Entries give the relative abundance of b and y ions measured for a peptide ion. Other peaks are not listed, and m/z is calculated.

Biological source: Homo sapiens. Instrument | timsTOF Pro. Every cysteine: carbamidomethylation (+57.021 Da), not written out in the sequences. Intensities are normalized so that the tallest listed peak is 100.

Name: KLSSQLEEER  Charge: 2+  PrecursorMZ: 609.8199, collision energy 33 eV
m/z=304.162 | i=16 | assignment=y2
m/z=329.218 | i=76 | assignment=b3
m/z=433.204 | i=100 | assignment=y3
m/z=562.247 | i=66 | assignment=y4
m/z=657.393 | i=80 | assignment=b6
m/z=675.331 | i=96 | assignment=y5
m/z=786.436 | i=16 | assignment=b7
m/z=803.389 | i=88 | assignment=y6
m/z=890.421 | i=17 | assignment=y7
m/z=977.453 | i=75 | assignment=y8
m/z=1090.537 | i=14 | assignment=y9

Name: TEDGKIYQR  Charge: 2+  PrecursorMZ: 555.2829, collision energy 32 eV
m/z=231.098 | i=15 | assignment=b2
m/z=303.178 | i=21 | assignment=y2
m/z=346.124 | i=20 | assignment=b3
m/z=403.146 | i=9 | assignment=b4
m/z=466.241 | i=38 | assignment=y3
m/z=531.241 | i=11 | assignment=b5
m/z=579.325 | i=100 | assignment=y4
m/z=644.325 | i=25 | assignment=b6
m/z=707.420 | i=20 | assignment=y5
m/z=764.441 | i=31 | assignment=y6
m/z=807.388 | i=22 | assignment=b7
m/z=879.468 | i=42 | assignment=y7
m/z=1008.511 | i=8 | assignment=y8

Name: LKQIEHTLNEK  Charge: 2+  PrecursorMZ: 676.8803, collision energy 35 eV
m/z=242.186 | i=26 | assignment=b2
m/z=276.155 | i=48 | assignment=y2
m/z=370.245 | i=51 | assignment=b3
m/z=390.198 | i=72 | assignment=y3
m/z=483.329 | i=48 | assignment=b4
m/z=503.282 | i=56 | assignment=y4
m/z=604.330 | i=30 | assignment=y5
m/z=612.372 | i=25 | assignment=b5
m/z=741.389 | i=100 | assignment=y6
m/z=749.430 | i=28 | assignment=b6
m/z=850.478 | i=62 | assignment=b7
m/z=870.432 | i=69 | assignment=y7
m/z=963.562 | i=36 | assignment=b8
m/z=983.516 | i=26 | assignment=y8
m/z=1111.574 | i=52 | assignment=y9

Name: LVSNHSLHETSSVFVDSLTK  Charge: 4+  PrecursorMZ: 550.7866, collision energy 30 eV
m/z=248.160 | i=30 | assignment=y2
m/z=331.690 | i=46 | assignment=y6^2
m/z=361.245 | i=45 | assignment=y3
m/z=448.277 | i=79 | assignment=y4
m/z=498.274 | i=25 | assignment=y9^2
m/z=509.259 | i=53 | assignment=b9^2
m/z=551.294 | i=31 | assignment=b5
m/z=559.783 | i=35 | assignment=b10^2
m/z=563.304 | i=100 | assignment=y5
m/z=603.299 | i=35 | assignment=b11^2
m/z=638.326 | i=52 | assignment=b6
m/z=646.815 | i=42 | assignment=b12^2
m/z=662.372 | i=45 | assignment=y6
m/z=751.410 | i=13 | assignment=b7
m/z=809.440 | i=12 | assignment=y7
m/z=888.469 | i=44 | assignment=b8
m/z=1118.559 | i=66 | assignment=b10
m/z=1292.623 | i=28 | assignment=b12

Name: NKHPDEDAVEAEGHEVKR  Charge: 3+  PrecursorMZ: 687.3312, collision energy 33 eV
m/z=243.145 | i=82 | assignment=b2
m/z=334.696 | i=81 | assignment=y5^2
m/z=363.206 | i=14 | assignment=y6^2
m/z=380.204 | i=40 | assignment=b3
m/z=418.680 | i=88 | assignment=b7^2
m/z=503.733 | i=16 | assignment=b9^2
m/z=531.325 | i=100 | assignment=y4
m/z=612.820 | i=25 | assignment=y11^2
m/z=696.805 | i=69 | assignment=b13^2
m/z=725.405 | i=12 | assignment=y6
m/z=734.855 | i=72 | assignment=y13^2
m/z=840.895 | i=83 | assignment=y15^2
m/z=879.390 | i=43 | assignment=b16^2
m/z=907.390 | i=12 | assignment=b8
m/z=909.424 | i=24 | assignment=y16^2

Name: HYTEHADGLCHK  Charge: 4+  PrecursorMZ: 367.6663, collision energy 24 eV
m/z=301.130 | i=37 | assignment=b2
m/z=334.643 | i=51 | assignment=b5^2
m/z=370.162 | i=96 | assignment=b6^2
m/z=402.177 | i=13 | assignment=b3
m/z=427.675 | i=97 | assignment=b7^2
m/z=444.202 | i=51 | assignment=y3
m/z=456.186 | i=33 | assignment=b8^2
m/z=531.220 | i=100 | assignment=b4
m/z=614.308 | i=93 | assignment=y5
m/z=668.279 | i=63 | assignment=b5
m/z=729.335 | i=55 | assignment=y6
m/z=739.316 | i=78 | assignment=b6
m/z=800.372 | i=13 | assignment=y7

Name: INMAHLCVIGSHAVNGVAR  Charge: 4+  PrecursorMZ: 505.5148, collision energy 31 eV
m/z=228.134 | i=100 | assignment=b2
m/z=402.246 | i=52 | assignment=y4
m/z=516.289 | i=54 | assignment=y5
m/z=680.355 | i=65 | assignment=b6
m/z=686.394 | i=44 | assignment=y7
m/z=840.385 | i=46 | assignment=b7
m/z=967.507 | i=85 | assignment=y10

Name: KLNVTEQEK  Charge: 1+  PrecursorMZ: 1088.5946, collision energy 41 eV
m/z=356.229 | i=78 | assignment=b3
m/z=533.257 | i=28 | assignment=y4
m/z=556.345 | i=49 | assignment=b5
m/z=634.304 | i=40 | assignment=y5
m/z=685.388 | i=38 | assignment=b6
m/z=733.373 | i=100 | assignment=y6
m/z=942.489 | i=46 | assignment=b8
m/z=960.500 | i=59 | assignment=y8